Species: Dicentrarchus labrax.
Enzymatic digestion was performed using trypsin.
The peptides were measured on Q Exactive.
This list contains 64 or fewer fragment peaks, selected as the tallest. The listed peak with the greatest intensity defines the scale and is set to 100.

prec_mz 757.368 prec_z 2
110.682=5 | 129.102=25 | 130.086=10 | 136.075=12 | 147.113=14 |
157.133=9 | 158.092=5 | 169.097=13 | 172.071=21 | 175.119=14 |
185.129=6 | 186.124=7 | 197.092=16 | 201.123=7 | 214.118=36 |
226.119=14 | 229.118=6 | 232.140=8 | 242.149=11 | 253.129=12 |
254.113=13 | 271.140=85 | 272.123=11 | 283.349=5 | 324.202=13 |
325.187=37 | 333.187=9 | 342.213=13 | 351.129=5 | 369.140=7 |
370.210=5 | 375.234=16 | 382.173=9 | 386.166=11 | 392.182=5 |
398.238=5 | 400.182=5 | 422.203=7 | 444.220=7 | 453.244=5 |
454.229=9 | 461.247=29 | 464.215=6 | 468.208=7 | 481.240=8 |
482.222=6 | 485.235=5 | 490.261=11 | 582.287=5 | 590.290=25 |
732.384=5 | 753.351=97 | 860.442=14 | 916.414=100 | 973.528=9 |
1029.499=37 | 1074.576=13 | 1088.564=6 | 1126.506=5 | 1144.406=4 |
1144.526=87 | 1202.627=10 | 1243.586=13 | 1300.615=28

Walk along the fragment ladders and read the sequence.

The 2+ precursor at m/z 757.368 corresponds to a neutral mass of 1512.721 Da.

y ions, from the C-terminus, starting at water plus a proton (19.018):
y1 175.119: +156.101 = R
y2 232.140: +57.021 = G
y3 333.187: +101.047 = T
y4 461.247: +128.060 = Q
y5 590.290: +129.043 = E
y6 753.351: +163.061 = Y
y7 916.414: +163.063 = Y
y8 1029.499: +113.085 = L/I
y9 1144.526: +115.027 = D
y10 1243.586: +99.060 = V
y11 1300.615: +57.029 = G
Last y ion to whole peptide (MH+): 213.11 = a gap that may be G + R, or N + V (this step gives no order)

For the b series, read from the N-terminus and start from a proton (1.007):
b2 214.118: +213.111 = a gap that may be G + R, or N + V (this step gives no order)
b3 271.140: +57.022 = G
b4 370.210: +99.070 = V
b5 485.235: +115.025 = D

Reading, N- to C-terminus: (213.111 Da)GVDLYYEQTGR (unresolved stretches are given as masses). L = Leu or Ile.

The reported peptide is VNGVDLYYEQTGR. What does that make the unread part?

213.111: VN, 213.111 by calculation
The whole peptide comes to 1512.721 Da, against 1512.721 measured.

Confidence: near certain
Marked peaks:
mz,ion
916.414,y7
753.351,y6
1144.526,y9
271.140,b3
1029.499,y8
214.118,b2
461.247,y4
1300.615,y11
590.290,y5
172.071,internal-NG
197.092,b2-NH3
175.119,y1
342.213,a4
1243.586,y10
254.113,b3-NH3
136.075,Imm-Y
253.129,b3-H2O
386.166,internal-NGVD
272.123,internal-GVD
333.187,y3
232.140,y2
444.220,y4-NH3
468.208,b5-NH3
201.123,internal-DL-CO
186.124,a2
229.118,internal-DL
392.182,internal-DLY
1126.506,y9-H2O
485.235,b5
370.210,b4
158.092,y1-NH3